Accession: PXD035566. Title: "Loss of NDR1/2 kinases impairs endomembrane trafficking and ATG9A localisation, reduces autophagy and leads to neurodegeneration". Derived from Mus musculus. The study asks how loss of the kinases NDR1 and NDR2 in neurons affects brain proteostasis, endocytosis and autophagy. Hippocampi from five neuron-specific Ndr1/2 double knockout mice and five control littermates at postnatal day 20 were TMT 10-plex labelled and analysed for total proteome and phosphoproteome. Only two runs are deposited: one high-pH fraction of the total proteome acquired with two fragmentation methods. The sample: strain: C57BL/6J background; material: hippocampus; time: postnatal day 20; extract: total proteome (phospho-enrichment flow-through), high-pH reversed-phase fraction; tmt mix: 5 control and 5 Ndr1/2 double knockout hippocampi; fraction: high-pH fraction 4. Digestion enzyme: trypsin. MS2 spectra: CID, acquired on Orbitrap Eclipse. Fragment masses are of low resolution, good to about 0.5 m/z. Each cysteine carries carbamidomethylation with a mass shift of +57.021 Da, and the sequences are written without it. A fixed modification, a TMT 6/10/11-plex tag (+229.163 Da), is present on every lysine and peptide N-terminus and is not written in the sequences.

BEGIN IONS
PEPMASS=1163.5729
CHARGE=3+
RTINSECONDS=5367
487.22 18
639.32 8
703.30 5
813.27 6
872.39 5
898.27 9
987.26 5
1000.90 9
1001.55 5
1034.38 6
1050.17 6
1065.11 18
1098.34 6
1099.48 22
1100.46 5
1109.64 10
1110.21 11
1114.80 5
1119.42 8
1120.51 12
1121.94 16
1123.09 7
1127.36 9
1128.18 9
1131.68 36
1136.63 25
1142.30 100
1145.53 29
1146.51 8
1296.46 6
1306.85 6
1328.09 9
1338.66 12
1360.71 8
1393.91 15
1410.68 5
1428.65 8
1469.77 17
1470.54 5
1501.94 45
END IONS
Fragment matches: 703.30 (y6), 1034.38 (y9), 1360.71 (y12), 1338.66 (y24(2+)), 1501.94 (y28(2+)), 487.22 (b3), 813.27 (b7), 872.39 (b15(2+)), 1000.90 (b18(2+)), 1328.09 (b24(2+)), 1393.91 (b25(2+)), 1145.53 (y10-NH3), 1099.48 (b9-NH3), 1065.11 (b19(2+) or y20-H2O(2+)), 1121.94 (y21-H2O(2+) or y21-NH3(2+)), 1100.46 (b9-NH3 isotope), 1146.51 (y10-NH3 isotope)
First choice: AADGPGDRFIIGESQAGEQPTQTVMPGQVM[Oxidation]R, moderate; AADGPGDRFIIGESQAGEQPTQTVM[Oxidation]PGQVMR, very low
Species: Mus musculus; Observed mass: 3487.697 Da